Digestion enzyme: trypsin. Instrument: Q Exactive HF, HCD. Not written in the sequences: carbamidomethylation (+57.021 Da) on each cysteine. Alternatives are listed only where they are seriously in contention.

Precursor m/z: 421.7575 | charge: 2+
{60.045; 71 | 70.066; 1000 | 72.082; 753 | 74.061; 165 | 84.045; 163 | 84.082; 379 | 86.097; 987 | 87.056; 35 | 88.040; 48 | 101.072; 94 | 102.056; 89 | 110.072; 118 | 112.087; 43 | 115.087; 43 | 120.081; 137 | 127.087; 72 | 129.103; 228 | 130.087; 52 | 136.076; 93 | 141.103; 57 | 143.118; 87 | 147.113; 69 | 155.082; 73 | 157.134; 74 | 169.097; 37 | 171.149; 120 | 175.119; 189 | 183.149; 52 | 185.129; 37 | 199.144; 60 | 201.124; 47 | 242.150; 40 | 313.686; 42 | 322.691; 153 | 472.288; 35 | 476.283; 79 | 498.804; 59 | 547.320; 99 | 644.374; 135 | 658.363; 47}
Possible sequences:
1. VVPATSLR [almost certain]
Mods: none
Chemical formula: C37H67N11O11
Precursor error: -2.0 ppm
Bonds covered: 4 of 7
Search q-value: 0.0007
Peak identities: [(60.05, "imm S"), (70.07, "imm P"), (72.08, "imm V"), (74.06, "imm T"), (86.10, "imm L/I"), (112.09, "imm R-NH3"), (141.10, "int. PA-CO"), (169.10, "int. PA"), (171.15, "a2"), (175.12, "y1"), (199.14, "b2"), (201.12, "int. SL"), (313.69, "y6-H2O^2"), (322.69, "y6^2"), (476.28, "y4"), (547.32, "y5"), (644.37, "y6")]